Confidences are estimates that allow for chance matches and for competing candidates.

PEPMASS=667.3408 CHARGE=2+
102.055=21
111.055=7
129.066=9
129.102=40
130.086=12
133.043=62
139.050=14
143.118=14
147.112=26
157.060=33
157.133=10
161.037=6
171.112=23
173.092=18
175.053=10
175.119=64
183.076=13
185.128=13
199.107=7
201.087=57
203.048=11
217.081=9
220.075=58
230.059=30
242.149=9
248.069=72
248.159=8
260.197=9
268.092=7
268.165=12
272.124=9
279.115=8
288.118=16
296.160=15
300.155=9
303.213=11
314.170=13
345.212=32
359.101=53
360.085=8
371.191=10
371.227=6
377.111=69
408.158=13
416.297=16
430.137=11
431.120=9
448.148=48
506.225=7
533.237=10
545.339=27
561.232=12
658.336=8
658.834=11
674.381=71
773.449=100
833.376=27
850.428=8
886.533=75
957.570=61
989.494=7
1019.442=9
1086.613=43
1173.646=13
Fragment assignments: y1 at 175.119; y2 at 303.213; y3 at 416.297; y4 at 545.339; y5 at 674.381; y6 at 773.449; y7 at 886.533; y8 at 957.570; y9 at 1086.613; y10 at 1173.646; b2 at 248.069; b3 at 377.111; b4 at 448.148; b5 at 561.232; b2-18 at 230.059; b3-18 at 359.101; b4-18 at 430.137; a1 at 133.043; a2 at 220.075; a5 at 533.237; parent-18^2 at 658.336; parent-17^2 at 658.834; int(AL-28) at 157.133; int(EA-28) at 173.092; int(EA-18) at 183.076; int(AL) at 185.128; int(EA) at 201.087; int(SE) at 217.081; int(SEA) at 288.118; int(EAL-18) at 296.160; int(EAL) at 314.170; int(ELK) at 371.227; Imm-E at 102.055
Candidate: C(+57.02)SEALVEELKR
ID confidence: firm
Modifications: carbamidomethylation on C1
Molecular formula: C55H96N16O20S
Error: -2.8 ppm
Matched intensity: 73%
Bond coverage: 10 of 10
From protein: Phosphomannomutase/phosphoglucomutase (PMM /PGM) (COPRO5265_0166, B5Y6Y9)
Location: 282-292
Taxon: Coprothermobacter proteolyticus
Measured neutral mass: 1332.667 Da

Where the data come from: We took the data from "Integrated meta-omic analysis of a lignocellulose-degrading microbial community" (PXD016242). Recorded for this sample: organism: SEM1b microbial consortium (Ruminiclostridium thermocellum, Coprothermobacter proteolyticus, Methanothermobacter thermautotrophicus and others); material: cells from culture; medium: spruce cellulose medium; time: 18 h. Enzymatic digestion was performed using trypsin. Spectra were recorded on Q Exactive using HCD fragmentation.